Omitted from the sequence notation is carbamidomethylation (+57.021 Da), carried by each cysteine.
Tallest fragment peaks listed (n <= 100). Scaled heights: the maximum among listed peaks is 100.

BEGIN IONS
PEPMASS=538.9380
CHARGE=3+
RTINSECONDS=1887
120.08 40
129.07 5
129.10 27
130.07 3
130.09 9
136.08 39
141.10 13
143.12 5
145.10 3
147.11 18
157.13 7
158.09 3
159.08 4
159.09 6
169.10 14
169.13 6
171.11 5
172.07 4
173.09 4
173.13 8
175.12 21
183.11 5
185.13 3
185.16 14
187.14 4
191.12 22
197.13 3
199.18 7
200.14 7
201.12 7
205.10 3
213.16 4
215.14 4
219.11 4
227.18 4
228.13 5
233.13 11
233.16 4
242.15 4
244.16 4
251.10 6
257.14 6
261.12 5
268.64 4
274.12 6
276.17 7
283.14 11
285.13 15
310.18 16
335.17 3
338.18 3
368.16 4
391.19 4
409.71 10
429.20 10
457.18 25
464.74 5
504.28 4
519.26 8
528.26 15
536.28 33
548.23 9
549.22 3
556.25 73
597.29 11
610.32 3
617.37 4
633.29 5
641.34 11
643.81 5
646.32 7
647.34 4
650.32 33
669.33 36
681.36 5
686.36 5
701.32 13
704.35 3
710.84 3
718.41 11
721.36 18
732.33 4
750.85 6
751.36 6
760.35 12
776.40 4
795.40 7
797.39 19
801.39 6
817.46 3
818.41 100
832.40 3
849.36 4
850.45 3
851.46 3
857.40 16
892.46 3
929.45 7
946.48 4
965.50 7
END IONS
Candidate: HFGDVLQPANPTYR
Match confidence: confident, 99%
Close rivals: none found
Chemical formula: C73H107N21O21
Precursor error: -1.8 ppm
Backbone bonds with an ion: 10 of 13
Fragment matches:
| m/z | ion |
|---|---|
| 175.12 | y1 |
| 338.18 | y2 |
| 536.28 | y4 |
| 268.64 | y4^2 |
| 650.32 | y5 |
| 721.36 | y6 |
| 818.41 | y7 |
| 409.71 | y7^2 |
| 946.48 | y8 |
| 285.13 | b2 |
| 457.18 | b4 |
| 556.25 | b5 |
| 669.33 | b6 |
| 335.17 | b6^2 |
| 797.39 | b7 |
| 158.09 | y1-NH3 |
| 519.26 | y4-NH3 |
| 801.39 | y7-NH3 |
| 929.45 | y8-NH3 |
| 464.74 | y8-H2O^2 |
| 257.14 | a2 |
| 528.26 | a5 |
| 641.34 | a6 |
| 141.10 | internal PA-CO |
| 169.10 | internal PA |
| 185.16 | internal VL-CO |
| 205.10 | internal FG |
| 213.16 | internal VL |
| 242.15 | internal LQ |
| 283.14 | internal PAN |
| 120.08 | imm F |
| 136.08 | imm Y |

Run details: Enzyme: trypsin. These are HCD spectra acquired on Q Exactive HF.